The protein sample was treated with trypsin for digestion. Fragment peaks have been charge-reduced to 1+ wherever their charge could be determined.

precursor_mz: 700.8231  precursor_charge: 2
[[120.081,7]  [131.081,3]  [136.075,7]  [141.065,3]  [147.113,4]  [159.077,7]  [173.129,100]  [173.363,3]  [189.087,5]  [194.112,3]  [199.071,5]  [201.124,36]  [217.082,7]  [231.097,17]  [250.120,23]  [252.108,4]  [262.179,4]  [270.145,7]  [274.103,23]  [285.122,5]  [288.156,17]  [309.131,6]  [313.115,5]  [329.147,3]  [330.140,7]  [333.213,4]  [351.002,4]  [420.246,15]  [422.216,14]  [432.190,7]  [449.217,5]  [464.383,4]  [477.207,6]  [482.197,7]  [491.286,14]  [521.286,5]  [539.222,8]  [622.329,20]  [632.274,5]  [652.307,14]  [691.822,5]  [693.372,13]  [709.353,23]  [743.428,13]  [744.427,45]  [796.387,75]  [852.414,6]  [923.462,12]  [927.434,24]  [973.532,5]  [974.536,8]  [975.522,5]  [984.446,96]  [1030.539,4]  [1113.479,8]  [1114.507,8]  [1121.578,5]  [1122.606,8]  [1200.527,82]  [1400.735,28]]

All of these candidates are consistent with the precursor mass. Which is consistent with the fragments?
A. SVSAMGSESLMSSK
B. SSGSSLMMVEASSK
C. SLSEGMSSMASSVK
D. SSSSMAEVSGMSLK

Choice C (SLSEGMSSMASSVK). How many b and y ions match? 1 for A, 1 for B, 13 for C and 2 for D.

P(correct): 0.99
Matched peaks:
ion	m/z
y1	147.11
y3	333.21
y4	420.25
y5	491.29
y6	622.33
y7	709.35
y8	796.39
y9	927.43
y10	984.45
y11	1113.48
y12	1200.53
b2	201.12
b3	288.16
b3-H2O	270.15
a2	173.13
parent-H2O++	691.82
int. AS-CO	131.08
int. AS-H2O	141.07
int. AS	159.08
int. SE-CO	189.09
int. SE-H2O	199.07
int. SE	217.08
int. SEG	274.10